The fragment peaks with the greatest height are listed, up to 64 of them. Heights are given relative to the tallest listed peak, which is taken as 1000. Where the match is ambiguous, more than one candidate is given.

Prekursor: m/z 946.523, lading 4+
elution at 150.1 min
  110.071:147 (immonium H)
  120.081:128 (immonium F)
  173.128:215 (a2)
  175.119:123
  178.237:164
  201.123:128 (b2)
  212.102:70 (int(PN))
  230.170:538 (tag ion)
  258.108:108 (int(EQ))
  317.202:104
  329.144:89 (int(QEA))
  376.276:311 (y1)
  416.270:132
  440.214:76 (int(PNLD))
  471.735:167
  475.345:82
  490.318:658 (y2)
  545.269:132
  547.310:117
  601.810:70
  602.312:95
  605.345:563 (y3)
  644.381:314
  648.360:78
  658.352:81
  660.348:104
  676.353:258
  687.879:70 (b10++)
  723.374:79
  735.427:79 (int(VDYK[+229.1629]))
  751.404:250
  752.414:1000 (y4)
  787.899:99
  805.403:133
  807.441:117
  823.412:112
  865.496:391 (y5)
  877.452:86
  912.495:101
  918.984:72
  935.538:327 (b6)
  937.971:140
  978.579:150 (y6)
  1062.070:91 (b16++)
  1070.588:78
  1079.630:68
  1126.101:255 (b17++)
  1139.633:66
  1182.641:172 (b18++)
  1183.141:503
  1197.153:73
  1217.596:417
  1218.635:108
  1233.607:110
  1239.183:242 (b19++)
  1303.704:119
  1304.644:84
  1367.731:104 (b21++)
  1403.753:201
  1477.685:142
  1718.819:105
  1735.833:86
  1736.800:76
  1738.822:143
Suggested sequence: SIVDYK[+229.1629]PNLDLLEQQHQLIQEALIFDNK[+229.1629] [secure]
Mods: a TMT 6/10/11-plex tag on K6 and a TMT 6/10/11-plex tag on K28
Molecular formula: C166[13C]8H278N40[15N]2O51
Calculated monoisotopic mass: 3782.0660 Da
Share of listed intensity explained: 51%
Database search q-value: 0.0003
Taxon: Felis catus
Neutral mass: 3782.063 Da

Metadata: Organism: Felis catus. Sample conditions: material: kidney medulla. Digestion enzyme: trypsin. Spectrometer: Orbitrap Fusion Lumos.